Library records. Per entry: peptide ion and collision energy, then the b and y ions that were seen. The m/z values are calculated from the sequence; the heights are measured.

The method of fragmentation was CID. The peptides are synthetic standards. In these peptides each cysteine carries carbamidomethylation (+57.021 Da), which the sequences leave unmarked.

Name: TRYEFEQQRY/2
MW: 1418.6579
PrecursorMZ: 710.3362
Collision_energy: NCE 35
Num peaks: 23
258.156 19 b2
338.182 8 y2
349.169 1 b5²⁺
362.175 4 y5²⁺
413.690 6 b6²⁺
421.219 6 b3
466.241 11 y3
477.719 2 b7²⁺
500.230 1 y7²⁺
550.262 71 b4
581.762 2 y8²⁺
594.299 85 y4
619.799 58 b9²⁺
659.812 14 y9²⁺
697.330 25 b5
723.342 19 y5
826.373 100 b6
870.410 95 y6
954.432 38 b7
999.453 43 y7
1082.490 25 b8
1162.516 69 y8
1318.617 1 y9

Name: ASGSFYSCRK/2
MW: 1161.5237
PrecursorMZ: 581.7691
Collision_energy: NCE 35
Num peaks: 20
216.098 1 b3
303.130 7 b4
303.214 7 y2
357.174 4 y5²⁺
430.708 10 y6²⁺
450.198 5 b5
463.245 13 y3
474.224 20 y7²⁺
502.735 66 y8²⁺
546.251 53 y9²⁺
550.277 100 y4
613.262 2 b6
700.294 1 b7
713.340 52 y5
860.324 23 b8
860.408 23 y6
947.440 6 y7
1004.462 14 y8
1016.425 10 b9
1091.494 1 y9

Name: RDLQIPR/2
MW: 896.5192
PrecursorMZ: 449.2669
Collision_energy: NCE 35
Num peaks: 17
175.119 15 y1
257.143 1 b4²⁺
257.161 1 y4²⁺
272.135 40 b2
272.172 40 y2
313.685 1 b5²⁺
313.703 1 y5²⁺
362.211 1 b6²⁺
371.216 1 y6²⁺
385.219 11 b3
385.256 11 y3
513.278 22 b4
513.314 22 y4
626.362 100 b5
626.398 100 y5
723.415 14 b6
741.425 28 y6

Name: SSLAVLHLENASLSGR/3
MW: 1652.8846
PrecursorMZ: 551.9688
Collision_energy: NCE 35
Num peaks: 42
175.071 6 b2
175.119 6 y1
216.632 1 y4²⁺
232.140 8 y2
260.148 3 y5²⁺
288.155 8 b3
295.666 2 y6²⁺
319.172 37 y3
352.688 6 y7²⁺
354.706 2 b7²⁺
359.193 11 b4
411.248 2 b8²⁺
417.209 4 y8²⁺
432.257 37 y4
458.261 16 b5
473.751 7 y9²⁺
475.769 36 b9²⁺
519.289 57 y5
532.790 24 b10²⁺
542.281 30 y10²⁺
568.309 32 b11²⁺
571.345 4 b6
590.326 18 y6
598.823 53 y11²⁺
611.825 44 b12²⁺
648.357 54 y12²⁺
668.367 17 b13²⁺
683.875 100 y13²⁺
704.369 23 y7
708.404 5 b7
711.883 19 b14²⁺
740.394 49 b15²⁺
740.418 49 y14²⁺
783.934 3 y15²⁺
821.488 3 b8
833.411 1 y8
946.495 1 y9
950.531 9 b9
1064.573 2 b10
1083.554 1 y10
1135.611 2 b11
1222.643 1 b12

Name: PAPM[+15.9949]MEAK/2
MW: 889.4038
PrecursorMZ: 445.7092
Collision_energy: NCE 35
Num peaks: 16
147.113 4 y1
169.097 24 b2
218.150 10 y2
266.150 1 b3
313.138 1 y5²⁺
347.193 2 y3
361.664 53 y6²⁺
397.183 3 y7²⁺
413.185 36 b4
478.233 1 y4
544.226 3 b5
625.268 3 y5
673.268 19 b6
722.321 100 y6
744.305 5 b7
793.358 8 y7

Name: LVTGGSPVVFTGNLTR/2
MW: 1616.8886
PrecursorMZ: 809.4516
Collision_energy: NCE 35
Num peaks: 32
276.167 2 y2
314.207 2 b3
371.229 1 b4
389.251 2 y3
428.250 2 b5
454.253 1 y8²⁺
503.294 2 y4
515.282 15 b6
552.314 7 y10²⁺
560.315 13 y5
595.830 2 y11²⁺
612.335 1 b7
624.341 1 y12²⁺
652.852 3 y13²⁺
661.363 25 y6
703.375 72 y14²⁺
711.404 9 b8
752.910 2 y15²⁺
810.472 1 b9
907.500 26 y8
957.540 9 b10
1006.568 3 y9
1058.588 4 b11
1103.621 100 y10
1115.609 1 b12
1190.653 10 y11
1229.652 2 b13
1247.674 7 y12
1304.696 10 y13
1342.737 2 b14
1405.743 8 y14
1443.784 2 b15

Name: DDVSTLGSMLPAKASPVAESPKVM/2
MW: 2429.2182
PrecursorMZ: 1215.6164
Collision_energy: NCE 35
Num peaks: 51
377.222 1 y3
417.162 1 b4
474.274 10 y4
518.209 1 b5
561.307 7 y5
622.339 1 y12²⁺
631.293 2 b6
658.332 1 b13²⁺
688.315 2 b7
690.349 3 y6
706.384 2 y14²⁺
737.366 1 b15²⁺
761.386 7 y7
775.347 3 b8
828.447 1 y16²⁺
835.427 2 b17²⁺
860.455 2 y8
871.963 4 y17²⁺
900.473 7 y18²⁺
906.387 4 b9
935.467 1 b19²⁺
957.015 4 y19²⁺
957.507 22 y9
1007.539 6 y20²⁺
1019.471 8 b10
1027.509 2 b21²⁺
1044.539 14 y10
1051.055 12 y21²⁺
1091.557 7 b22²⁺
1100.589 41 y22²⁺
1115.577 14 y11
1116.524 7 b11
1141.091 54 b23²⁺
1158.103 24 y23²⁺
1187.561 1 b12
1243.672 7 y12
1314.709 3 y13
1315.656 2 b13
1386.693 7 b14
1411.761 100 y14
1473.725 11 b15
1524.845 21 y15
1570.778 1 b16
1655.886 6 y16
1669.847 4 b17
1740.884 3 b18
1742.918 5 y17
1799.939 12 y18
1869.926 8 b19
1913.023 2 y19
1956.958 9 b20

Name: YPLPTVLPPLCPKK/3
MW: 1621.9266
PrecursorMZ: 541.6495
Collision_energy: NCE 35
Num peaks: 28
186.634 1 y3²⁺
261.123 7 b2
266.649 1 y4²⁺
275.208 1 y2
372.261 5 y3
374.207 8 b3
420.244 100 y7²⁺
471.260 1 b4
476.786 5 y8²⁺
526.320 1 y9²⁺
532.291 7 y4
572.308 2 b5
576.844 1 y10²⁺
625.370 52 y11²⁺
645.375 4 y5
671.376 36 b6
681.913 31 y12²⁺
730.439 25 y13²⁺
738.918 1 b13²⁺
742.428 30 y6
784.460 47 b7
839.481 42 y7
881.513 1 b8
952.565 2 y8
1051.633 1 y9
1091.650 1 b10
1249.734 1 y11
1251.681 1 b11

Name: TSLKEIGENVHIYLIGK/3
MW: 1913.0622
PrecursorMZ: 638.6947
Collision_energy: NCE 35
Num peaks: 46
189.087 2 b2
204.134 14 y2
280.158 1 b5²⁺
297.186 1 y5²⁺
302.171 2 b3
317.218 10 y3
365.211 1 b7²⁺
422.258 58 y7²⁺
429.732 2 b8²⁺
430.266 13 b4
430.302 13 y4
471.792 12 y8²⁺
486.753 10 b9²⁺
528.814 13 y9²⁺
536.288 6 b10²⁺
559.309 15 b5
593.335 50 y10²⁺
593.366 50 y5
604.817 33 b11²⁺
621.846 56 y11²⁺
661.359 24 b12²⁺
672.393 16 b6
678.388 51 y12²⁺
706.450 58 y6
729.414 8 b7
742.891 100 b13²⁺
742.909 100 y13²⁺
799.433 54 b14²⁺
806.956 69 y14²⁺
843.509 67 y7
855.975 41 b15²⁺
858.457 15 b8
863.499 28 y15²⁺
884.486 16 b16²⁺
907.015 3 y16²⁺
942.577 6 y8
972.500 16 b9
1056.620 6 y9
1071.568 19 b10
1185.663 1 y10
1208.627 1 b11
1242.684 3 y11
1321.711 1 b12
1355.768 1 y12
1484.774 1 b13
1484.811 1 y13